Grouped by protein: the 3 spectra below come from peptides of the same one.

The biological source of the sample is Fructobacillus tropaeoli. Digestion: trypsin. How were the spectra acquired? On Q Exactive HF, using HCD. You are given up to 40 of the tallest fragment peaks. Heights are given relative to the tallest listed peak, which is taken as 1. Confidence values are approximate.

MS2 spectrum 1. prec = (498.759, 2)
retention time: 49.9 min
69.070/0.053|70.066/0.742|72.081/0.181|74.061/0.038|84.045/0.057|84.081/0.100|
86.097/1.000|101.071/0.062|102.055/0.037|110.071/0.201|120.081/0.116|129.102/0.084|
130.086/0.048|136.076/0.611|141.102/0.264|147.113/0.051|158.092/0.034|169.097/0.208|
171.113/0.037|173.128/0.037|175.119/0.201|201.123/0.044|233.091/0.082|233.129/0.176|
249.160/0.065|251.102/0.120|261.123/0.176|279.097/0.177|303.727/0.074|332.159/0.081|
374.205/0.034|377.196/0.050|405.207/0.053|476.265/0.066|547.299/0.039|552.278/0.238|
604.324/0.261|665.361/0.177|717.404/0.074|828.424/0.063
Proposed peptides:
* APYIFTER [almost certain]
Assignments: y1 at 175.119 | y3 at 405.207 | y4 at 552.278 | y5 at 665.361 | y6 at 828.424 | b2 at 169.097 | b3 at 332.159 | y1-NH3 at 158.092 | a2 at 141.102 | internal PY-CO at 233.129 | internal PY at 261.123 | internal PYI at 374.205 | P immonium at 70.066 | T immonium at 74.061 | E-H2O immonium at 84.045 | L/I immonium at 86.097 | E immonium at 102.055 | F immonium at 120.081 | Y immonium at 136.076

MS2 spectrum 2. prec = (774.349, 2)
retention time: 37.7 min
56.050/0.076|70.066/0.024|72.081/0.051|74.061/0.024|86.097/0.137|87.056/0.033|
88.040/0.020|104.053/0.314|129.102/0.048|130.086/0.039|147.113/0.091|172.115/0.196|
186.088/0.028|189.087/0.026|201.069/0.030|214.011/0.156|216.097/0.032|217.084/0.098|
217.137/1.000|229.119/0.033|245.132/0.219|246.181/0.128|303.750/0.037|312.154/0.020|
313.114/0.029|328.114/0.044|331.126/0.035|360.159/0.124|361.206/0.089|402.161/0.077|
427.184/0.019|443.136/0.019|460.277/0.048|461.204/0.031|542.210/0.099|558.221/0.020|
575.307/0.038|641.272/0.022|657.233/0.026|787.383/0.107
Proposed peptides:
* MIDTNADPDDVDVK [almost certain]
Assignments: y1 at 147.113 | y2 at 246.181 | y3 at 361.206 | y4 at 460.277 | y5 at 575.307 | y7 at 787.383 | b2 at 245.132 | b3 at 360.159 | b4 at 461.204 | y1-H2O at 129.102 | y1-NH3 at 130.086 | b5-NH3 at 558.221 | a2 at 217.137 | internal NA at 186.088 | internal DT-CO at 189.087 | internal TN at 216.097 | internal DT at 217.084 | internal ID at 229.119 | internal DTN-H2O at 313.114 | internal DPD at 328.114 | internal DTN at 331.126 | internal DTNA at 402.161 | internal PDDV at 427.184 | internal PDDVD at 542.210 | P immonium at 70.066 | V immonium at 72.081 | T immonium at 74.061 | L/I immonium at 86.097 | N immonium at 87.056 | D immonium at 88.040 | M immonium at 104.053

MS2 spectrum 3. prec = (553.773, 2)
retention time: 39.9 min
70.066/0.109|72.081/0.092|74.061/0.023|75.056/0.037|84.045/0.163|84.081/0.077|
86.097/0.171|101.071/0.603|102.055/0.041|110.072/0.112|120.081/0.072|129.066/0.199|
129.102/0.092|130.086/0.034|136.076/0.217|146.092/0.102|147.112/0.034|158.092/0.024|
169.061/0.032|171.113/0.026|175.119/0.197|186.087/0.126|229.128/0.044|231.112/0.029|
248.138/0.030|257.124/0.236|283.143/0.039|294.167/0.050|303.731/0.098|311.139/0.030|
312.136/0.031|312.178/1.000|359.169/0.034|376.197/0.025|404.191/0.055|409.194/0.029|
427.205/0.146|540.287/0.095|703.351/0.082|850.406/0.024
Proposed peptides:
* AGQFYIN[+0.9840]HR [almost certain]
Assignments: y1 at 175.119 | y2 at 312.178 | y3 at 427.205 | y4 at 540.287 | y5 at 703.351 | b2 at 129.066 | b3 at 257.124 | b4 at 404.191 | y1-NH3 at 158.092 | y2-H2O at 294.167 | y3-H2O at 409.194 | a2 at 101.071 | a3 at 229.128 | a4 at 376.197 | internal GQ at 186.087 | internal FY-CO at 283.143 | internal FY at 311.139 | Q-NH3 immonium at 84.045 | L/I immonium at 86.097 | H immonium at 110.072 | F immonium at 120.081 | Y immonium at 136.076

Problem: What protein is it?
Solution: Small ribosomal subunit protein uS2 (rpsB, A0A3F3H1K1).

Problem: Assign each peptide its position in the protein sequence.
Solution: APYIFTER (28-35), AGQFYINHR (87-95), MIDTNADPDDVDVK (186-199).

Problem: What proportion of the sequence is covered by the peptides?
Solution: 31/257 residues (12%).